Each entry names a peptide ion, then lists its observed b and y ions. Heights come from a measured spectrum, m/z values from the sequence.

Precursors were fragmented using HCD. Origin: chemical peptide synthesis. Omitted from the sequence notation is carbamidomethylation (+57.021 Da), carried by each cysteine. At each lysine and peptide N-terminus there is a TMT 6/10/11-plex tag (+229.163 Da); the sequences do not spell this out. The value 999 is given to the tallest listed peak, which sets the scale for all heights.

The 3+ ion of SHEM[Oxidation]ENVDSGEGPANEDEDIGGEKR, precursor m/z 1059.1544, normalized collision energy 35
175.119 210 y1+
266.692 310 y2++
317.202 190 b1+
359.724 50 y4++
365.673 50 b4++
388.235 80 y5++
430.195 80 b5++
444.777 999 y6++
454.261 340 b2+
487.216 140 b6++
502.290 120 y7++
532.377 240 y2+
536.750 80 b7++
566.812 509 y8++
583.304 380 b3+
594.264 70 b8++
624.325 150 y9++
745.868 100 y11++
775.462 220 y5+
829.913 190 y13++
858.424 410 y14++
888.546 410 y6+
951.456 50 y16++
973.425 90 b6+
994.972 390 y17++
1003.573 130 y7+
1052.485 90 y18++
1132.616 180 y8+
1159.041 70 y20++
1187.520 160 b8+
1247.643 210 y9+
1376.686 120 y10+
1490.728 110 y11+
1658.818 80 y13+
1715.840 70 y14+
1988.936 60 y17+

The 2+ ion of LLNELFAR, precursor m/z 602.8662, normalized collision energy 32
175.119 749 y1+
246.156 70 y2+
343.254 480 b1+
393.224 90 y3+
456.338 240 b2+
506.309 509 y4+
570.381 170 b3+
635.351 90 y5+
699.424 999 b4+
749.394 260 y6+
812.508 869 b5+
862.478 629 y7+
959.576 519 b6+
1030.613 410 b7+

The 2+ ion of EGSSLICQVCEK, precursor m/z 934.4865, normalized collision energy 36
359.213 519 b1+
376.276 709 y1+
416.234 210 b2+
503.266 300 b3+
505.318 340 y2+
590.298 609 b4+
665.349 999 y3+
703.382 889 b5+
764.417 460 y4+
816.466 799 b6+
892.476 350 y5+
976.497 330 b7+
1052.507 879 y6+
1104.556 490 b8+
1165.591 420 y7+
1203.624 250 b9+
1278.675 220 y8+
1363.655 80 b10+
1365.707 110 y9+
1509.760 390 y11+